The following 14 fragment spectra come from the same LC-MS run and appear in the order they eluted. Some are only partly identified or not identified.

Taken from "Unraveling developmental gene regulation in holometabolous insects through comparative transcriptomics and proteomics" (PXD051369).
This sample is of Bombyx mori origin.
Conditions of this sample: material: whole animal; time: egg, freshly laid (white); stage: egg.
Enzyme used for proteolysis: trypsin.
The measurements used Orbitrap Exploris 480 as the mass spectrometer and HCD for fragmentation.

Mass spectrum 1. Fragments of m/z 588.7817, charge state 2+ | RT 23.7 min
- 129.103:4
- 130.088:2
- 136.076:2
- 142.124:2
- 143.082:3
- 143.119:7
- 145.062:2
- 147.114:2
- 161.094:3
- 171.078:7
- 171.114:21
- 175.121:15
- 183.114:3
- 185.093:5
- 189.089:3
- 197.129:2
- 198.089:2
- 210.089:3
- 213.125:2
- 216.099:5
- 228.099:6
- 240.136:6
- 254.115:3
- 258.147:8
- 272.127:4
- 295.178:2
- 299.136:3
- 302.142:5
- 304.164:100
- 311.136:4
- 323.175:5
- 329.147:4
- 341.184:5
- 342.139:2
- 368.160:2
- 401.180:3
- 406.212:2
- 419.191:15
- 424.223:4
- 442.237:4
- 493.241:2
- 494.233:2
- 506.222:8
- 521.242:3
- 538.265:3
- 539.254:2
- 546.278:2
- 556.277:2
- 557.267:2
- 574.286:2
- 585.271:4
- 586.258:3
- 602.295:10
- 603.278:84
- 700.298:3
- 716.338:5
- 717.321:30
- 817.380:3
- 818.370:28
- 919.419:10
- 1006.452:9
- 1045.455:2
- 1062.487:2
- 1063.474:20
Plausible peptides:
  LGSTTNPSN[+0.9840]ER (confidence 99%)
Precursor mass error: +5.9 ppm; Matched intensity: 80%; Observed mass: 1175.549 Da; Stretches of unproven order: none
Labelled peaks:
143.119,a2
145.062,internal-GS
161.094,internal-ST-CO
171.078,internal-ST-H2O
171.114,b2
175.121,y1
185.093,internal-PS
189.089,internal-ST
198.089,internal-TN-H2O
216.099,internal-TN
240.136,b3-H2O
258.147,b3
299.136,internal-NPS
302.142,y5++
304.164,y2
341.184,b4-H2O
401.180,y3-H2O
419.191,y3
442.237,b5-H2O
506.222,y4
556.277,b6-H2O
574.286,b6
585.271,y5-H2O
603.278,y5
700.298,y6-NH3
717.321,y6
818.370,y7
919.419,y8
1006.452,y9
1045.455,y10-H2O
1063.474,y10

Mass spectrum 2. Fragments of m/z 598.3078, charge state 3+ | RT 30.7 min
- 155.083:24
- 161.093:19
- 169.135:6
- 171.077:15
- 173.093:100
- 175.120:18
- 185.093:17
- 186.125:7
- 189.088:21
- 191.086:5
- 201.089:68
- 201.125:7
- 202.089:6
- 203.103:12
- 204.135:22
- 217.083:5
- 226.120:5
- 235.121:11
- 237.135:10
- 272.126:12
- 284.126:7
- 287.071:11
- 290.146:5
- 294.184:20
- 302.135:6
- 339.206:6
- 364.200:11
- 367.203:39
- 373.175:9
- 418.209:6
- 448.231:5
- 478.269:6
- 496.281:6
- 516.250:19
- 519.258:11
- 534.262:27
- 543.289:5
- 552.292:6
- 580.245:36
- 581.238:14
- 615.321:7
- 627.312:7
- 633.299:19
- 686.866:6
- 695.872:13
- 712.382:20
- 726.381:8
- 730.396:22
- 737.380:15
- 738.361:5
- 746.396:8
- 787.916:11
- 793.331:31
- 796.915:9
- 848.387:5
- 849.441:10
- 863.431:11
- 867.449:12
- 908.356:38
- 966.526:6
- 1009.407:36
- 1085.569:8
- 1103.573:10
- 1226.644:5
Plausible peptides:
  AETTSTVHVHPH[+15.9949]LYGK (confidence 40%)
  AETTSTVHVHP[+15.9949]HLYGK (confidence 20%)
  anything else (confidence 40%)
Localization is not certain.
Observed mass: 1791.902 Da
Labelled peaks, taking the likeliest candidate:
173.093,a2
186.125,y2-H2O
201.089,b2
202.089,b2 M+1
204.135,y2
284.126,b3-H2O
302.135,b3
364.200,internal-PH[+15.9949]L
367.203,y3
552.292,y9++
686.866,y12-H2O++
695.872,y12++
730.396,y6
737.380,y13-H2O++
746.396,y13++
787.916,y14-H2O++
796.915,y14++
867.449,y7
966.526,y8
1103.573,y9

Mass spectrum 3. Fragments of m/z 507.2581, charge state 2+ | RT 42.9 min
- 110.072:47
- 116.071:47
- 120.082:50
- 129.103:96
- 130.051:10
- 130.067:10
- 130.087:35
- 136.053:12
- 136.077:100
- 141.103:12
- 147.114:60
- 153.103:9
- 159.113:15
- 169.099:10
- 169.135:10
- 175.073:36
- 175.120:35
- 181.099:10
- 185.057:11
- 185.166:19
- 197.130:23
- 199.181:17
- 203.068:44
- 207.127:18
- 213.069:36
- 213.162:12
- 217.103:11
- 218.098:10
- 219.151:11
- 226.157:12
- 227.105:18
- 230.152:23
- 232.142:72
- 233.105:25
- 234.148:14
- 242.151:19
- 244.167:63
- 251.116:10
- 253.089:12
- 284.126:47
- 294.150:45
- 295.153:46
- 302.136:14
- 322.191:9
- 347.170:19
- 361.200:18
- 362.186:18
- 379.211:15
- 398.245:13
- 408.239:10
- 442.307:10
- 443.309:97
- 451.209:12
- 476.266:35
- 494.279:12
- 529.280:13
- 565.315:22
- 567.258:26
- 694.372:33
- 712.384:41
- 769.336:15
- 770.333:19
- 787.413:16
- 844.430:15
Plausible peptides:
  DSVFAPH[+15.9949]PK (confidence 65%)
  DSVFAP[+15.9949]HPK (confidence 10%)
  anything else (confidence 25%)
Localization is not certain.
Observed mass: 1012.502 Da
Labelled peaks, taking the likeliest candidate:
110.072,imm H
120.082,imm F
129.103,y1-H2O
130.087,y1-NH3
147.114,y1
175.073,a2
185.057,b2-H2O
203.068,b2
226.157,y2-H2O
244.167,y2
284.126,b3-H2O
302.136,b3
379.211,y3-H2O
476.266,y4-H2O
494.279,y4
565.315,y5
712.384,y6

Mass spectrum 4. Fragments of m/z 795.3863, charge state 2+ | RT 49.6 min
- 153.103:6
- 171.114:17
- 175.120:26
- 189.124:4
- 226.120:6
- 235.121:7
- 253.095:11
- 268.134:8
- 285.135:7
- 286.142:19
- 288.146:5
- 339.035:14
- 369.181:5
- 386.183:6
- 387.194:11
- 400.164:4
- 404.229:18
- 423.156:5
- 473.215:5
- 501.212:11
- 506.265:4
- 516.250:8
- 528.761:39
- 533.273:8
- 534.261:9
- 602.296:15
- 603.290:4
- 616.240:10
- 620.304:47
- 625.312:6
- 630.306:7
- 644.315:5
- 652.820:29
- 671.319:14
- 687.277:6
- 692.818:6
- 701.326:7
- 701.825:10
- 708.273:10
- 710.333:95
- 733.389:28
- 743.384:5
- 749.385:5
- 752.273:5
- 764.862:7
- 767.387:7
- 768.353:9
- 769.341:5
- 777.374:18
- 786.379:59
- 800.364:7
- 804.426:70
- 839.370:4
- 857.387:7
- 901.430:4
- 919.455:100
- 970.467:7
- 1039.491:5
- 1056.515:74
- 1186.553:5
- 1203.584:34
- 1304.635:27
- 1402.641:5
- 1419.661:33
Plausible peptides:
  [+43.0058]-KNTFHDAISETQR (confidence 80%)
  anything else (confidence 20%)
Observed mass: 1588.758 Da
Labelled peaks:
175.120,y1
253.095,internal-HD
285.135,internal-FH
386.183,internal-TFH
400.164,internal-FHD
404.229,y3
501.212,internal-TFHD
528.761,y9++
533.273,y4
602.296,y10++
620.304,y5
652.820,y11++
701.326,y12-NH3++
701.825,y12-NH3++ M+1
733.389,y6
768.353,b6-H2O
804.426,y7
919.455,y8
1056.515,y9
1186.553,b10
1203.584,y10
1304.635,y11

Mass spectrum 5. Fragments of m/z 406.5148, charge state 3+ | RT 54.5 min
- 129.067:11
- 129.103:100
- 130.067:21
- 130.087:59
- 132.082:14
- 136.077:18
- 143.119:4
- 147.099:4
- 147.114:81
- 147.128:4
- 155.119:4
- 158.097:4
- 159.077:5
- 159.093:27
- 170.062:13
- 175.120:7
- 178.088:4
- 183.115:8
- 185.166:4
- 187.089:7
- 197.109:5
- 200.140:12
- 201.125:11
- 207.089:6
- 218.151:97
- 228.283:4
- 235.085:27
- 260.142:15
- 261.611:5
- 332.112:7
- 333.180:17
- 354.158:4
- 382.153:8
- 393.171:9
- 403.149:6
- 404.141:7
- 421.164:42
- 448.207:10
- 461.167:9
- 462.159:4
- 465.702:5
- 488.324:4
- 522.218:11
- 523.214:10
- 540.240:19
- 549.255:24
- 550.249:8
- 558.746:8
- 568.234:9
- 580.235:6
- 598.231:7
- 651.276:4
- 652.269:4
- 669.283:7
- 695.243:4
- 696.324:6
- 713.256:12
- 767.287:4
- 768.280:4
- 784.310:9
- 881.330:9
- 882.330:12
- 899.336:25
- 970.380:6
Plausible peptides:
  TWD[-18.0106]HFTDDAK (confidence 85%)
  anything else (confidence 15%)
Precursor mass error: +6.3 ppm; Matched intensity: 66%; Observed mass: 1216.523 Da; Stretches of unproven order: D3-H4
Labelled peaks:
129.103,y1-H2O
130.087,y1-NH3
147.114,y1
159.093,imm W
200.140,y2-H2O
201.125,y2-NH3
207.089,internal-D[-18.0106]H-CO
218.151,y2
235.085,internal-D[-18.0106]H
260.142,a2
261.611,b4++
332.112,internal-TDD
333.180,y3
382.153,internal-D[-18.0106]HF
403.149,internal-TDDA
421.164,internal-WD[-18.0106]H
448.207,y4
465.702,y8++
522.218,b4
549.255,y5
558.746,y9++
568.234,internal-WD[-18.0106]HF
651.276,b5-H2O
669.283,b5
696.324,y6

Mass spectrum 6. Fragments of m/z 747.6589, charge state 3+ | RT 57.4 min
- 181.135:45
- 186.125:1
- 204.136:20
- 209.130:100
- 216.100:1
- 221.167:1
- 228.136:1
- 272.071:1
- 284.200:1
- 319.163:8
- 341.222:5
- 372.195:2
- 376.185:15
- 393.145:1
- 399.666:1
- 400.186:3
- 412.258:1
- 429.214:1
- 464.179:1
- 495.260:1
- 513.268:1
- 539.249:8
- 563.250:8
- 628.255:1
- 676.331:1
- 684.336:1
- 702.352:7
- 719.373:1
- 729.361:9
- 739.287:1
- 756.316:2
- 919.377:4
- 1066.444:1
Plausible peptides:
  QC[+57.0215]SQQTTLNNFYQD[-18.0106]SC[+57.0215]HK (confidence 25%)
  QC[+57.0215]SQQTTLNNFYQDS[-18.0106]C[+57.0215]HK (confidence 15%)
  anything else (confidence 60%)
Localization is not certain.
Observed mass: 2239.955 Da
Labelled peaks, taking the likeliest candidate:
272.071,b2-NH3
628.255,y5
739.287,y6-NH3
756.316,y6
919.377,y7
1066.444,y8

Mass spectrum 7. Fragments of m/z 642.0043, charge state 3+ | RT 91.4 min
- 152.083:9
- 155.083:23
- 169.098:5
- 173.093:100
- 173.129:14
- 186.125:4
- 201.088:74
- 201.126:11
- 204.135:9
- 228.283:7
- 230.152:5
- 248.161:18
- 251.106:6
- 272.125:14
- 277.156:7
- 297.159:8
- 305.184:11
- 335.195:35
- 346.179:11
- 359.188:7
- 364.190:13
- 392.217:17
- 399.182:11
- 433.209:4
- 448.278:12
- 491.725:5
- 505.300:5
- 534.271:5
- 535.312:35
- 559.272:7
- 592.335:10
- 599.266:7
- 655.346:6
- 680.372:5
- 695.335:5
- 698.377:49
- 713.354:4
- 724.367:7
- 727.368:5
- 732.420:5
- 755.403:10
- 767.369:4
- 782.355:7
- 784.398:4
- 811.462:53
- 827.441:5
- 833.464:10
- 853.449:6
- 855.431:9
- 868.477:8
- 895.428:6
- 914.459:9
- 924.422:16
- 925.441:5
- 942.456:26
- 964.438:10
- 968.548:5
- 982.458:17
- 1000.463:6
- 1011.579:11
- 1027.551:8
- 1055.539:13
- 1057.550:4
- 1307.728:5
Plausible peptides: no confident match
Observed mass: 1922.991 Da

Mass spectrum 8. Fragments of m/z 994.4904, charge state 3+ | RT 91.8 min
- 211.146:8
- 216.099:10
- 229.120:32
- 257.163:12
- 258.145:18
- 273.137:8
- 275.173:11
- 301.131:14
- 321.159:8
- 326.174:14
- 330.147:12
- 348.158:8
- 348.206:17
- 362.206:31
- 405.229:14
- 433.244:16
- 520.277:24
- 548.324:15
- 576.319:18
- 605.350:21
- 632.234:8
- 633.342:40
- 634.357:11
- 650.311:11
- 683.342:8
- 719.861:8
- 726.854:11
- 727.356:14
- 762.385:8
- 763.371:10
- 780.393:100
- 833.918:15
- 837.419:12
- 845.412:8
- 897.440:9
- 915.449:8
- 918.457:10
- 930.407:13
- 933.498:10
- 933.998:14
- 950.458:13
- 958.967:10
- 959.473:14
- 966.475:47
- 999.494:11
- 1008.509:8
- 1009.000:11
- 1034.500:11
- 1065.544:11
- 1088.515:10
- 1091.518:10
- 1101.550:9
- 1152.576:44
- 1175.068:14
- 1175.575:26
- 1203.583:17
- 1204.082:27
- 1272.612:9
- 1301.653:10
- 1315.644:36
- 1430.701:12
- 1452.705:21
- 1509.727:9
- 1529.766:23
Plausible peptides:
  VEPLH[+57.0215]PDQDQTLVHYSVWPYSASQK (confidence 60%)
  VEPLHPD[+57.0215]QDQTLVHYSVWPYSASQK (confidence 10%)
  anything else (confidence 30%)
Localization is not certain.
Observed mass: 2980.449 Da
Labelled peaks, taking the likeliest candidate:
211.146,internal-PL
216.099,internal-SQ
229.120,b2
257.163,y2-H2O
258.145,y2-NH3
273.137,internal-HY-CO
275.173,y2
301.131,internal-HY
326.174,b3
330.147,internal-PYS-H2O
348.158,internal-PYS
362.206,y3
405.229,internal-PLH[+57.0215]
433.244,y4
520.277,y5
633.342,b5
650.311,b11-H2O++
683.342,y6
726.854,y12++
727.356,y12++ M+1
762.385,y7-H2O
763.371,y7-NH3
780.393,y7
833.918,b14++
845.412,b7
915.449,b15++
918.457,y23+++
950.458,b16-NH3++
958.967,b16++
959.473,b16++ M+1
966.475,y8
999.494,b17-H2O++
1008.509,b17++
1065.544,y9
1088.515,b9
1101.550,b18++
1152.576,y10
1175.068,y20++
1175.575,y20++ M+1
1315.644,y11
1430.701,b12
1452.705,y12
1529.766,b13

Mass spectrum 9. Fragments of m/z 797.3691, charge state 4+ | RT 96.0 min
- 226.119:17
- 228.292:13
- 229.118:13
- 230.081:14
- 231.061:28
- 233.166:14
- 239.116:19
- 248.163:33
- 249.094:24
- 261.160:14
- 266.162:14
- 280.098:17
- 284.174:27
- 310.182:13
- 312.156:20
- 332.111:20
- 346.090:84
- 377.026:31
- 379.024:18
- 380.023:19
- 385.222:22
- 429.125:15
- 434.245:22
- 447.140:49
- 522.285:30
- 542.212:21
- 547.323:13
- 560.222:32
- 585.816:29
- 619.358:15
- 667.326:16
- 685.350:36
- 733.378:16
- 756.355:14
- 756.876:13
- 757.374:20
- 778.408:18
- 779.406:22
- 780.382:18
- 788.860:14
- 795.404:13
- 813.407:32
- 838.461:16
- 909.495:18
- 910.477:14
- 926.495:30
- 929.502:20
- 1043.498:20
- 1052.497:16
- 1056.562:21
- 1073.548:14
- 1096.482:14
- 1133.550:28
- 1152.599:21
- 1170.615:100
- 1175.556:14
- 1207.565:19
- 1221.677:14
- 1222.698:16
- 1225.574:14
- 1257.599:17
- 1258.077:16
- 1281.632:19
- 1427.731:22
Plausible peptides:
  ITDDDLTM[+15.9949]YW[+31.9898]DDVKEQPFLQYHTHK (confidence 80%)
  anything else (confidence 20%)
Observed mass: 3185.447 Da
Labelled peaks:
226.119,internal-QP
229.118,y5+++
233.166,internal-FL-CO
239.116,internal-HT
249.094,internal-TM[+15.9949]
261.160,internal-FL
266.162,y2-H2O
284.174,y2
312.156,b3-H2O
332.111,internal-TDD
346.090,internal-DDD
385.222,y3
447.140,internal-TDDD
522.285,y4
542.212,b5-H2O
560.222,b5
585.816,y9++
667.326,y5-H2O
685.350,y5
756.355,b7-H2O
778.408,y12++
795.404,y6-H2O
813.407,y6
926.495,y7
1043.498,y16-NH3++
1073.548,y8
1133.550,y17++
1152.599,y9-H2O
1170.615,y9
1257.599,y19++
1281.632,y10-NH3
1427.731,y11

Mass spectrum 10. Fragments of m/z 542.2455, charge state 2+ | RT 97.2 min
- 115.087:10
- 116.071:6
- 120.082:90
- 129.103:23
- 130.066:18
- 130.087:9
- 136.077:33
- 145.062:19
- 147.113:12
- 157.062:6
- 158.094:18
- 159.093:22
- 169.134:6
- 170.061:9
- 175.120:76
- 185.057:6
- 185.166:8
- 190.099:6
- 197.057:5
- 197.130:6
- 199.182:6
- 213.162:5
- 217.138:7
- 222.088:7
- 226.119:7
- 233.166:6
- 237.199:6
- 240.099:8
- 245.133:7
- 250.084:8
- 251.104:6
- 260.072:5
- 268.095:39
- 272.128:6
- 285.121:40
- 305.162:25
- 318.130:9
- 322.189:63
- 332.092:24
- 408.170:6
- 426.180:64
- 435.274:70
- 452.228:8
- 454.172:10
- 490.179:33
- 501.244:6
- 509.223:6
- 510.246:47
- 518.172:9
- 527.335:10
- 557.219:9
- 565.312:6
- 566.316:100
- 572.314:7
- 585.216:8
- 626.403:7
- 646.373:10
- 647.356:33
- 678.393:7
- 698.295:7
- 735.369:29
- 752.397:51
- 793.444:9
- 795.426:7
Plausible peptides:
  SD[-18.0106]M[+15.9949]WMIFR (confidence 55%)
  S[-18.0106]DM[+15.9949]WMIFR (confidence 30%)
Localization is not certain.
Observed mass: 1082.476 Da
Labelled peaks, taking the likeliest candidate:
120.082,imm F
157.062,a2
158.094,y1-NH3
159.093,imm W
175.120,y1
185.057,b2
217.138,internal-MI-CO
245.133,internal-MI
268.095,b3-CH4SO
305.162,y2-NH3
318.130,internal-WM
322.189,y2
332.092,b3
435.274,y3
454.172,b4-CH4SO
490.179,a4
510.246,precursor-CH4SO++
518.172,b4
566.316,y4
585.216,b5-CH4SO
735.369,y5-NH3
752.397,y5

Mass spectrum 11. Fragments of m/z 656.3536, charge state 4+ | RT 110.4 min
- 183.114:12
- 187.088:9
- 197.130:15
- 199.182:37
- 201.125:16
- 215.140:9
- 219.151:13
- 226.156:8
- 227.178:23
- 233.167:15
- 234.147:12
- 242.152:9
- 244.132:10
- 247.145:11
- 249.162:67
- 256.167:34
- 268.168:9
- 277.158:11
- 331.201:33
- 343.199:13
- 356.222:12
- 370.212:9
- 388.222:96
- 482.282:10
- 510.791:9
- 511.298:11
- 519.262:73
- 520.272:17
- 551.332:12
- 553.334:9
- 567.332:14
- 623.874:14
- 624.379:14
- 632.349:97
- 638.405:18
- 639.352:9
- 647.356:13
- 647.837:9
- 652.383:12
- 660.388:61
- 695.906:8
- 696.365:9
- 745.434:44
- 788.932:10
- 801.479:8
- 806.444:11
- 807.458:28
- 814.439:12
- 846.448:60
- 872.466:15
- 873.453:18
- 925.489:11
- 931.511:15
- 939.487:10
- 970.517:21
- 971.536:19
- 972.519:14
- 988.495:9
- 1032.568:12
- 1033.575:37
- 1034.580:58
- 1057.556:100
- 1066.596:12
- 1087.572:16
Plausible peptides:
  KPVALLM[+15.9949]H[+57.0215]GLLGSADDWLLMGPSK (confidence 45%)
  K[+57.0215]PVALLM[+15.9949]HGLLGSADDWLLMGPSK (confidence 25%)
  anything else (confidence 30%)
Localization is not certain.
Observed mass: 2621.385 Da
Labelled peaks, taking the likeliest candidate:
226.156,b2
234.147,y2
268.168,internal-PVA
331.201,y3
370.212,y4-H2O
388.222,y4
482.282,b8++
510.791,b9++
519.262,y5
567.332,b10++
623.874,b11++
624.379,b11++ M+1
632.349,y6
652.383,b12++
695.906,b13++
745.434,y7
788.932,b15++
846.448,b16++
931.511,y8
939.487,b17++

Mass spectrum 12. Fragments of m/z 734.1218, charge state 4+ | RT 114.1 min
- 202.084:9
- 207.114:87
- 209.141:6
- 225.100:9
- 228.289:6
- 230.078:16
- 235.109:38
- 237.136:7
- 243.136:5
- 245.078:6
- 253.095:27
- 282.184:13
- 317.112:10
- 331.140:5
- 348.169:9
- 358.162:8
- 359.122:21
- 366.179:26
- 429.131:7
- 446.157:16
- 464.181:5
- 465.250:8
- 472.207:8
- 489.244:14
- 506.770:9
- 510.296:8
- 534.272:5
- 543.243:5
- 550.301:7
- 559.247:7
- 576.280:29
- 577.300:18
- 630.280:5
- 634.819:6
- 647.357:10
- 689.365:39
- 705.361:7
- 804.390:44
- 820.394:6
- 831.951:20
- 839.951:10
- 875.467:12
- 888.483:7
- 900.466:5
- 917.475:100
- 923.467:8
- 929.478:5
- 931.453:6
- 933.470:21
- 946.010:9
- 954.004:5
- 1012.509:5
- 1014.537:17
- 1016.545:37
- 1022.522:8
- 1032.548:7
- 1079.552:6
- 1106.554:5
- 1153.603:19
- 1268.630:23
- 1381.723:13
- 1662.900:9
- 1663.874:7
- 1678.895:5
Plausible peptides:
  FSNDEIALH[+15.9949]DLPAIIDHVLDISGQER (confidence 45%)
  anything else (confidence 55%)
Observed mass: 2932.458 Da
Labelled peaks:
202.084,internal-SN
207.114,a2
209.141,internal-HV-CO
225.100,internal-DH-CO
230.078,internal-ND
235.109,b2
237.136,internal-HV
243.136,internal-EI
245.078,internal-DE
253.095,internal-DH
282.184,internal-LPA
317.112,internal-SND
331.140,b3-H2O
358.162,internal-DEI
359.122,internal-NDE
366.179,internal-IDH
446.157,internal-SNDE
464.181,b4
465.250,internal-IDHV
472.207,internal-NDEI
489.244,y4
510.296,internal-PAIID
559.247,y5-NH3
576.280,y5
577.300,y10++
634.819,y11++
647.357,internal-PAIIDH
689.365,y6
804.390,y7
831.951,y15++
888.483,y16++
900.466,y24+++
917.475,y8
929.478,y25+++
946.010,y17++
1016.545,y9
1022.522,y18++
1153.603,y10
1268.630,y11
1381.723,y12
1662.900,y15

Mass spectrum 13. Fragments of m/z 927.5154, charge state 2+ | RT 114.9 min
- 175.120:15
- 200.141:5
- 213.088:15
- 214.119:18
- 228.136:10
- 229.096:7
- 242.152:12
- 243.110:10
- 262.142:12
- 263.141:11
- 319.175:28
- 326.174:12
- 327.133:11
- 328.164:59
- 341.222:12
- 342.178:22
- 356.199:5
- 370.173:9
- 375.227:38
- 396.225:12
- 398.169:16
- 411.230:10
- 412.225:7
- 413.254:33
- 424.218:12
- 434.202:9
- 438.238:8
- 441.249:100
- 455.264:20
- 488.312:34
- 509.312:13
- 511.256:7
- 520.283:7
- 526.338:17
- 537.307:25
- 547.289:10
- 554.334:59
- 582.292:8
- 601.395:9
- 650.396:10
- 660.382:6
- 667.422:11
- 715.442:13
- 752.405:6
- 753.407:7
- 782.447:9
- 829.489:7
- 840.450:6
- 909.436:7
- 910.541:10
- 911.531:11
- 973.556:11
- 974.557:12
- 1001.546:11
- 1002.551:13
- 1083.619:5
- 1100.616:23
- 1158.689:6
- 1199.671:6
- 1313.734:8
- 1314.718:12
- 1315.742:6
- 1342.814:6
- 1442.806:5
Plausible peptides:
  [+42.0106]-GSIIQNVVNNLIIDGSR (confidence 35%)
  anything else (confidence 65%)
Observed mass: 1853.016 Da
Labelled peaks:
175.120,y1
319.175,y3
434.202,y4
547.289,y5
1001.546,y9
1002.551,y9 M+1
1100.616,y10
1199.671,y11
1313.734,y12

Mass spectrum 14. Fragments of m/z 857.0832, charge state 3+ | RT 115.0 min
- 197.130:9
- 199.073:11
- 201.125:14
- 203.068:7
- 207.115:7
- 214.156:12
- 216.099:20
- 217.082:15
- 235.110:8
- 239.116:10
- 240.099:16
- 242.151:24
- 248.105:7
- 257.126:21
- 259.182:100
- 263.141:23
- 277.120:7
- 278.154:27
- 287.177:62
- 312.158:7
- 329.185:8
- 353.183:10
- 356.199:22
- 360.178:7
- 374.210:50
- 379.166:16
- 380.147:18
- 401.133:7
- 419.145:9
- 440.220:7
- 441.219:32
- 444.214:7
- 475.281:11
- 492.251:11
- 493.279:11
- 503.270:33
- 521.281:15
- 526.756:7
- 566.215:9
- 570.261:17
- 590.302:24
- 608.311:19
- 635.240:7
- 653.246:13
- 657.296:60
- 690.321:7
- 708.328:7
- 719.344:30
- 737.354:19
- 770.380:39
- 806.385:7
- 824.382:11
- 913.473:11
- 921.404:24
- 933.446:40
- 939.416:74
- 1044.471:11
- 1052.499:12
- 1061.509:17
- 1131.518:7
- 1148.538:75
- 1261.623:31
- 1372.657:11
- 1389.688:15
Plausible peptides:
  [+26.0157]-LFSFSESDLQQLSQYISEYMK (confidence 90%)
Precursor mass error: +7.1 ppm; Matched intensity: 86%; Observed mass: 2568.228 Da; Stretches of unproven order: L1-F2, M20-K21
Labelled peaks:
199.073,internal-SE-H2O
201.125,internal-LS
203.068,internal-SD
207.115,internal-FS-CO
214.156,internal-LQ-CO
216.099,internal-SQ
217.082,internal-SE
235.110,internal-FS
242.151,internal-LQ
257.126,internal-QQ
259.182,a2
277.120,y4-NH3++
278.154,y2
287.177,b2
329.185,internal-QLS
356.199,b3-H2O
374.210,b3
379.166,internal-SQY
380.147,internal-SEY
419.145,internal-SESD
441.219,y3
444.214,internal-SDLQ
492.251,internal-LSQY
503.270,b4-H2O
521.281,b4
570.261,y4
590.302,b5-H2O
608.311,b5
657.296,y5
719.344,b6-H2O
737.354,b6
770.380,y6
806.385,b7-H2O
824.382,b7
921.404,b8-H2O
933.446,y7
939.416,b8
1044.471,y8-NH3
1052.499,b9
1061.509,y8
1131.518,y9-NH3
1148.538,y9
1261.623,y10
1372.657,y11-NH3
1389.688,y11